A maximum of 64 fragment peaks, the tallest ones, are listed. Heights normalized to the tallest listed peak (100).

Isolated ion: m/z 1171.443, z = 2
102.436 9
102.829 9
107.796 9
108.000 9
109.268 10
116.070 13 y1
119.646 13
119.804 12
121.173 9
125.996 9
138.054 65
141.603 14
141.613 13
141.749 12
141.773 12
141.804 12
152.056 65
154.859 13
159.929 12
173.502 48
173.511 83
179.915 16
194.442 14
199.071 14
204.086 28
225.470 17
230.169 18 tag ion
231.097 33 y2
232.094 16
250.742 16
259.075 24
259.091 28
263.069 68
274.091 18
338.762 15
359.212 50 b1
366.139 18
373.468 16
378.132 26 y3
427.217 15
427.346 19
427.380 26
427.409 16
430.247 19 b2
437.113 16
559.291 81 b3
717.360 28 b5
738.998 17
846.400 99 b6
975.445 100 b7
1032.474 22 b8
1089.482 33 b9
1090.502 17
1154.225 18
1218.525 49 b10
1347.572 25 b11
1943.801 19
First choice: [+229.1629]-EAEGTEEGGEEEDDEEM[+15.9949]DP
Probability correct: 98%
Share of listed intensity explained: 40%; Bond coverage: 13 of 18; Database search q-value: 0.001; Neutral mass: 2340.871 Da; Residues whose order the peaks leave open: G4-T5, E12-E16

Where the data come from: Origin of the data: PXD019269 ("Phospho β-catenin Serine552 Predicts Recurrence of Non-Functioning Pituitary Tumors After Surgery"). The sample analysed here came from Homo sapiens. Phosphoproteomic comparison of non-functioning pituitary neuroendocrine tumours grouped as non-invasive/non-recurrent, invasive and recurrent, aiming to find phosphorylation markers of recurrence after surgery. Tumour lysates were pooled per subgroup, TMT 4-plex labelled, combined, fractionated into 12 fractions and each fraction run in duplicate. The sample: material: pituitary tumour tissue; clinical group: non-functioning pituitary tumour; extract: TiO2 phosphopeptide enrichment; tmt channels: non-invasive/non-recurrent (126), invasive (127, 129), recurrent (130); fraction: bRPLC fraction 2. The proteins underwent trypsin digestion. MS instrument: LTQ Orbitrap | fragmentation: HCD.